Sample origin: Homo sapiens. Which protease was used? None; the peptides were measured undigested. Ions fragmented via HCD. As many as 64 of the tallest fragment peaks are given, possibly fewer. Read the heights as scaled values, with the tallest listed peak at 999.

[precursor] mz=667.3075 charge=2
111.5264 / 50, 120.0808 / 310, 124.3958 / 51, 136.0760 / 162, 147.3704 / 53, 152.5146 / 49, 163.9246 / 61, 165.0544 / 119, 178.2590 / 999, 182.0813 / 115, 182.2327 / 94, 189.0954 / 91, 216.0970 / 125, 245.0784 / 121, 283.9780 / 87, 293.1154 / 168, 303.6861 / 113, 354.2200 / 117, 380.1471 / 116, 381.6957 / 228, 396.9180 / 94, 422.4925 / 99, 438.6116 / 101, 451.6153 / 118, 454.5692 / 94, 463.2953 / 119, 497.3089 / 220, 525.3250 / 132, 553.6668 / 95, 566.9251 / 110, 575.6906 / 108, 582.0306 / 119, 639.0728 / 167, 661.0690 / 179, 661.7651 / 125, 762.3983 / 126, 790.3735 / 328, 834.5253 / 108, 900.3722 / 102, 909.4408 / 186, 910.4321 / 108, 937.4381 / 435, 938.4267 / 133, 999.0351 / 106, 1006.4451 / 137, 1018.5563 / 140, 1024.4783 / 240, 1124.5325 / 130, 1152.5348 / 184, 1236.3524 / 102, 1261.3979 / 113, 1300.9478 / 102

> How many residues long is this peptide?
It has 10 residues.

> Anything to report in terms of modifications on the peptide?
No, none.

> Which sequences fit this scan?
DELREFFSQY
Match probability: 0.99

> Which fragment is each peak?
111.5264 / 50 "unknown", 120.0808 / 310 "imm(F)", 124.3958 / 51 "unknown", 136.0760 / 162 "imm(Y)", 147.3704 / 53 "unknown", 152.5146 / 49 "unknown", 163.9246 / 61 "unknown", 165.0544 / 119 "unknown", 178.2590 / 999 "unknown", 182.0813 / 115 "y1", 182.2327 / 94 "unknown", 189.0954 / 91 "unknown", 216.0970 / 125 "unknown", 245.0784 / 121 "b2", 283.9780 / 87 "unknown", 293.1154 / 168 "y2-NH3", 303.6861 / 113 "unknown", 354.2200 / 117 "unknown", 380.1471 / 116 "y3-NH3", 381.6957 / 228 "unknown", 396.9180 / 94 "unknown", 422.4925 / 99 "unknown", 438.6116 / 101 "unknown", 451.6153 / 118 "unknown", 454.5692 / 94 "unknown", 463.2953 / 119 "unknown", 497.3089 / 220 "unknown", 525.3250 / 132 "unknown", 553.6668 / 95 "unknown", 566.9251 / 110 "unknown", 575.6906 / 108 "unknown", 582.0306 / 119 "unknown", 639.0728 / 167 "unknown", 661.0690 / 179 "unknown", 661.7651 / 125 "unknown", 762.3983 / 126 "unknown", 790.3735 / 328 "b6", 834.5253 / 108 "unknown", 900.3722 / 102 "unknown", 909.4408 / 186 "unknown", 910.4321 / 108 "unknown", 937.4381 / 435 "b7", 938.4267 / 133 "unknown", 999.0351 / 106 "unknown", 1006.4451 / 137 "unknown", 1018.5563 / 140 "unknown", 1024.4783 / 240 "b8", 1124.5325 / 130 "a9", 1152.5348 / 184 "b9", 1236.3524 / 102 "unknown", 1261.3979 / 113 "unknown", 1300.9478 / 102 "unknown"

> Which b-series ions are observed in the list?
b2, b6, b7, b8 and b9.